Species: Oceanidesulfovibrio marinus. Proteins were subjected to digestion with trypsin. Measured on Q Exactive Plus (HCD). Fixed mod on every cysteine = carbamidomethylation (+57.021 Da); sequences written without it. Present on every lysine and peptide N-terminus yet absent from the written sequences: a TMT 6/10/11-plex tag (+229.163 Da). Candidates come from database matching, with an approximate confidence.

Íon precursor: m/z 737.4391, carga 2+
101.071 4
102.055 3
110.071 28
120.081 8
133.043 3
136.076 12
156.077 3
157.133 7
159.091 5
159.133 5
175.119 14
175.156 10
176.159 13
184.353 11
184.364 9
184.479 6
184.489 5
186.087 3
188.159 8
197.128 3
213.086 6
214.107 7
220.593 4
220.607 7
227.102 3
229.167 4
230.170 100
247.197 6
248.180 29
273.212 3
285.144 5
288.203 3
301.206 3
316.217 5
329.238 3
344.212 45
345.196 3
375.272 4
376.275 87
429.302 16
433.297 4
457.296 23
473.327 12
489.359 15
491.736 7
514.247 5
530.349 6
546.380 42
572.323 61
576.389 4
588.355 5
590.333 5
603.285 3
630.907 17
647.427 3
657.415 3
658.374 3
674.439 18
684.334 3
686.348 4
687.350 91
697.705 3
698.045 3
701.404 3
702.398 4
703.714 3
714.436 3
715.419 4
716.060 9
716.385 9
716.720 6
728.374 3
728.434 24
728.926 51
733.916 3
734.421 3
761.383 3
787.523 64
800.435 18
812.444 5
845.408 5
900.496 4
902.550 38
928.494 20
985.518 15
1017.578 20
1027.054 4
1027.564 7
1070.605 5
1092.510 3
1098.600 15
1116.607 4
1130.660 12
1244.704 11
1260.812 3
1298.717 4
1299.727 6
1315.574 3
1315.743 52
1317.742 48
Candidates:
#1 NIDDLQGLK (near certain)
Molecular formula: C59[13C]8H114N14[15N]2O20 | Calculated mass: 1472.8604 Da | Mass error: +2.2 ppm | Matched intensity: 60% | Cleavages seen: 8 of 8 | Observed mass: 1472.864 Da | Stretches of unproven order: none
Fragment matches: 230.17 = tag ion | 687.35 = b4 | 376.28 = y1 | 787.52 = y5 | 572.32 = b3 | 728.93 = parent-NH3^2 | 344.21 = b1 | 546.38 = y3 | 902.55 = y6 | 728.43 = parent-H2O^2 | 457.30 = b2 | 1017.58 = y7 | 928.49 = b6 | 674.44 = y4 | 800.44 = b5 | 429.30 = a2 | 489.36 = y2 | 1098.60 = b8 | 985.52 = b7 | 1130.66 = y8 | 316.22 = a1 | 1070.61 = a8 | 101.07 = imm Q | 900.50 = a6 | 657.42 = y4-NH3 | 186.09 = internal QG